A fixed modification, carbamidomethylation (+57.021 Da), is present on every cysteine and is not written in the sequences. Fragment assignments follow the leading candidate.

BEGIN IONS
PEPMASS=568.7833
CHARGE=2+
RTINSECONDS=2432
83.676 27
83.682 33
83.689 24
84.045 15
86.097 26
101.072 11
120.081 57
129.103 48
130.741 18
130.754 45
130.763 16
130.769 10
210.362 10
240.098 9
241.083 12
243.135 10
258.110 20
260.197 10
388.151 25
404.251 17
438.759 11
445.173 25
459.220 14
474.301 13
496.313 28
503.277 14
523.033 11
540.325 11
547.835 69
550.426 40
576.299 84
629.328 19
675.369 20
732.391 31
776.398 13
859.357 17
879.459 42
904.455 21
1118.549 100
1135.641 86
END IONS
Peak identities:
576.299	y6
120.081	immonium F
879.459	y9
732.391	y8
86.097	immonium L/I
388.151	b3-NH3
445.173	b4-NH3
258.110	b2
675.369	y7
404.251	y4
859.357	b9-H2O
84.045	immonium E-H2O
241.083	b2-NH3
101.072	a1
260.197	y2
240.098	b2-H2O
Call: QEFGVGDGSKL
ID confidence: 99%
PTMs: none
Molecular formula: C49H77N13O18
Error: +1.0 ppm
Bonds covered: 6 of 10

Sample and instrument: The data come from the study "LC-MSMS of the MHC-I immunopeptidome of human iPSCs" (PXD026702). Sample species: Homo sapiens. Conditions of this sample: strain: hiPSC22; material: cells; treatment: interferon gamma; dose: 40 ng/mL; time: 72 hours; extract: MHC class I immunoprecipitation (W6/32). Protease digestion: not performed. The spectra were recorded on Q Exactive HF.